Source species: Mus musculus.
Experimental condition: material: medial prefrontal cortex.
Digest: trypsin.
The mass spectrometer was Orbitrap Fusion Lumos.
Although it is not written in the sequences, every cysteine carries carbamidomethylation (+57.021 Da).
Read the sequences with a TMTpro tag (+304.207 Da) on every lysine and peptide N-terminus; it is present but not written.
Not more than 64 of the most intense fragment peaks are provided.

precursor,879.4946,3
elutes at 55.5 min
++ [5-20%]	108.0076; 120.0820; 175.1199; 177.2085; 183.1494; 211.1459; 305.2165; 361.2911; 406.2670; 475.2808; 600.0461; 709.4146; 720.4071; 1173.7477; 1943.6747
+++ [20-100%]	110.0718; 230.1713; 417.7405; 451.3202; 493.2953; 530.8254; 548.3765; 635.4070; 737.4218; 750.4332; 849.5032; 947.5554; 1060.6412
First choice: TSPFPILLSFENHVDSPK [0.99]
Modified residues: only the fixed ones
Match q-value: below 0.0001
Measured neutral mass: 2635.462 Da
Stretches of unproven order: P3-F4, P5-I6, L8-H13
Annotated peaks:
y1: 451.3202
y2: 548.3765
y3: 635.4070
y4: 750.4332
y5: 849.5032
b1: 406.2670
b2: 493.2953
b4: 737.4218
b6: 947.5554
b7: 1060.6412
b2-H2O: 475.2808
internal-PI-CO: 183.1494
internal-PI: 211.1459
immonium H: 110.0718
immonium F: 120.0820
cleaved tag: 305.2165